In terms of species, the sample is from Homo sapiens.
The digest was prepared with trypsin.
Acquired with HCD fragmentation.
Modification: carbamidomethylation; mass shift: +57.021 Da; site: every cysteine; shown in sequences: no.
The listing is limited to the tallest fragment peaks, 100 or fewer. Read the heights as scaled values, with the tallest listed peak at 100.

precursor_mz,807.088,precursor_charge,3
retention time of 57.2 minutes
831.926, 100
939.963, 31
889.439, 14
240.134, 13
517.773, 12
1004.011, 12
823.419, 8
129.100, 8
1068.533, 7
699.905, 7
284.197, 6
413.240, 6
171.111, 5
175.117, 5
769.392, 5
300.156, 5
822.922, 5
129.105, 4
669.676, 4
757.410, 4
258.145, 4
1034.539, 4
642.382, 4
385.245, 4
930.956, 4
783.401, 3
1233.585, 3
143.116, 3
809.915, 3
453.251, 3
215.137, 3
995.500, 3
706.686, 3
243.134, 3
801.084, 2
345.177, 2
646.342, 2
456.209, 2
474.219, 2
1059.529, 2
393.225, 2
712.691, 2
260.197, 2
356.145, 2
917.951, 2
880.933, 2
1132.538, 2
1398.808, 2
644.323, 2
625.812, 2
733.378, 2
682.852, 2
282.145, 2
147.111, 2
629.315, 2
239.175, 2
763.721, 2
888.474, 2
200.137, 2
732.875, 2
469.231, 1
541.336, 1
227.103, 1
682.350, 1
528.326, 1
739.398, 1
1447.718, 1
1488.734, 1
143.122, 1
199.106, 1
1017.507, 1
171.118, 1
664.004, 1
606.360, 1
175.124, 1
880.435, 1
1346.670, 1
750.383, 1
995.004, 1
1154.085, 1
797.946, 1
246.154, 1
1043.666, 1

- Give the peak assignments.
  m/z 175.117: y1 +R
m/z 246.154: y2 +A
m/z 393.225: y3 +F
m/z 453.251: y7(2+)
m/z 1034.539: y8 +E
m/z 517.773: y8(2+)
m/z 625.812: y10(2+) +TD
m/z 682.350: y11(2+) +L
m/z 732.875: y12(2+) +T
m/z 783.401: y13(2+) +T
m/z 831.926: y14(2+) +P
m/z 889.439: y15(2+) +D
m/z 939.963: y16(2+) +T
m/z 1004.011: y17(2+) +K
m/z 1068.533: y18(2+) +E
m/z 712.691: y18(3+)
m/z 750.383: y19(3+) +I
m/z 769.392: y20(3+) +G
m/z 171.111: b2 +LG
m/z 284.197: b3 +I
m/z 413.240: b4 +E
m/z 541.336: b5 +K
m/z 642.382: b6 +T
m/z 757.410: b7 +D
m/z 646.342: y5-17
m/z 888.474: y7-17
m/z 1017.507: y8-17
m/z 1132.538: y9-17
m/z 1233.585: y10-17
m/z 1346.670: y11-17
m/z 1447.718: y12-17
m/z 822.922: y14-18(2+)
m/z 823.419: y14-17(2+)
m/z 880.435: y15-18(2+)
m/z 880.933: y15-17(2+)
m/z 930.956: y16-18(2+)
m/z 995.004: y17-18(2+)
m/z 995.500: y17-17(2+)
m/z 1059.529: y18-18(2+)
m/z 739.398: b7-18
m/z 143.116: a2
m/z 385.245: a4
m/z 801.084: precursor-18(3+)
m/z 199.106: internal PT
m/z 215.137: internal TL
m/z 240.134: internal EK-18
m/z 243.134: internal IE
m/z 258.145: internal EK
m/z 282.145: internal GIE-18
m/z 300.156: internal GIE
m/z 345.177: internal KTD
m/z 474.219: internal EKTD
m/z 629.315: internal PTTLTD
m/z 682.852: y11(2+) 13C
m/z 733.378: y12(2+) 13C

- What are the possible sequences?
  1. LGIEKTDPTTLTDEEINRFAR | 99%